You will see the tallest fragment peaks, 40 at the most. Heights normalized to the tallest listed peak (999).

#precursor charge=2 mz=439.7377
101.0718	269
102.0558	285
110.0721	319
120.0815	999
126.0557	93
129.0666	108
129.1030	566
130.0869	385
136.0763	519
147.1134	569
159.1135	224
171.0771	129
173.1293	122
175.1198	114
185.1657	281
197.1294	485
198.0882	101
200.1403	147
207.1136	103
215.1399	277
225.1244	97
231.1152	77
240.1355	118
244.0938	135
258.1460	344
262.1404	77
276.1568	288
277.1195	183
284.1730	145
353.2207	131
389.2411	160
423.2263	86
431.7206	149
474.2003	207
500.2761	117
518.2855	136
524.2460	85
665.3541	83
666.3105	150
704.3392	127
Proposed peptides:
#1 LVDQFEK | 98%
Precursor error: +7.2 ppm; Matched intensity: 47%; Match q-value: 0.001; Source protein: Mitochondrial 54S ribosomal protein YmL15 (CAALFM_C112610WA, Q59M32); Position in protein: 206-212; Observed mass: 877.461 Da; Order taken from the database: L1-V2, D3-Q4
Explained peaks:
147.1134: y1
276.1568: y2
423.2263: y3
666.3105: y5
129.1030: y1-H2O
130.0869: y1-NH3
258.1460: y2-H2O
185.1657: a2
101.0718: immonium Q
102.0558: immonium E
120.0815: immonium F

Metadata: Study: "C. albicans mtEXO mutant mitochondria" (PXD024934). The analysed material came from Candida albicans. The sample: material: isolated mitochondria; extract: FASP trypsin digest. The digesting enzyme was trypsin. Acquisition details: instrument LTQ Orbitrap Elite, fragmentation HCD.